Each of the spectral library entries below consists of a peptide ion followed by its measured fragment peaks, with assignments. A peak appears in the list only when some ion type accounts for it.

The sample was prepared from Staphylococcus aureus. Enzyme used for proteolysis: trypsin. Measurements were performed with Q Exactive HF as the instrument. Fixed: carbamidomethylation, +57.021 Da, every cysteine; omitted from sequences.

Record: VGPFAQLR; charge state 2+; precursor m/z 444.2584
70.066:100 [imm(P)]
72.081:74 [imm(V)]
84.045:5 [imm(Q-17)]
86.097:81 [imm(L/I)]
101.071:3 [imm(Q)]
112.087:14 [imm(R-17)]
120.081:24 [imm(F)]
129.102:17 [a2]
129.114:2 [imm(R)]
157.097:9 [b2]
157.108:4 [y1-18]
158.092:30 [y1-17]
175.119:83 [y1]
271.176:7 [y2-17]
288.204:6 [y2]
302.150:3 [internal GPF]
313.187:2 [internal AQL]
316.166:3 [internal PFA]
347.171:3 [internal FAQ]
366.214:11 [y6^2]
399.235:3 [y3-17]
416.261:12 [y3]
470.272:2 [y4-17]
472.251:3 [b5]
487.299:54 [y4]
617.341:3 [y5-17]
634.367:51 [y5]
731.418:5 [y6]
788.443:6 [y7]
Estimated confidence: confident